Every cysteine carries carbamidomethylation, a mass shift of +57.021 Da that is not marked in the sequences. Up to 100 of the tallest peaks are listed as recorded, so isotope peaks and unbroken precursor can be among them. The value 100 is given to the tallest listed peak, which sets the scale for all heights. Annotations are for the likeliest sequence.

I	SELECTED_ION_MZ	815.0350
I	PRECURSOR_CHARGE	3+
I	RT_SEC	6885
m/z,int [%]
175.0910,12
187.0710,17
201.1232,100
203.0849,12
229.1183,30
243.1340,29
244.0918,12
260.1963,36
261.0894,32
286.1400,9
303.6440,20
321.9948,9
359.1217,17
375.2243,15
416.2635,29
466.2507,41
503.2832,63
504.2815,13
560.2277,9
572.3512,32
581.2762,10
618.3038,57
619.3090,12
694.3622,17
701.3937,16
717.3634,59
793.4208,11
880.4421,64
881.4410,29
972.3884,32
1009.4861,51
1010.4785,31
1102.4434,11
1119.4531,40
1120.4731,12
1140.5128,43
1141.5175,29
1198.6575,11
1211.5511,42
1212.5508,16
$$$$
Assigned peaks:
175.09: internal-AM-CO
187.07: internal-GE
201.12: a(2)
203.08: internal-AM
229.12: b(2)
244.09: internal-DGA
260.20: y(2)
261.09: internal-ME
286.14: b(3)
359.12: internal-DGAD
375.22: y(3)
503.28: y(5)
504.28: y(5) 13C
618.30: y(6)
619.31: y(6) 13C
717.36: y(7)
880.44: y(8)
881.44: y(8) 13C
972.39: b(9)
1009.49: y(9)
1102.44: b(10)-NH3
1119.45: b(10)
1140.51: y(10)
1141.52: y(10) 13C
1211.55: y(11)
1212.55: y(11) 13C
Call: DIGEEDGQQFLAMEYVDGADLK
Conf.: 99%
Next best: -
PTMs: none; Formula: C105H159N25O40S; Calculated monoisotopic mass: 2442.0897 Da; Intensity explained: 76%; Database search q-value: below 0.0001; Protein match: Serine/threonine-protein kinase StkP (pknB, A0AAX1K050); Precursor neutral mass: 2442.083 Da

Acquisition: The sample derives from Streptococcus mutans serotype C. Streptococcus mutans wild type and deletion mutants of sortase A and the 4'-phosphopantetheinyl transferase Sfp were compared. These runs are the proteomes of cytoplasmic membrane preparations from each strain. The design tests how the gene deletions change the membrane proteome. Experimental condition: material: cytoplasmic membrane; medium: Terleckyj defined medium; genotype: sfp deletion. Proteolysis was carried out with trypsin. Acquired on Q Exactive HF.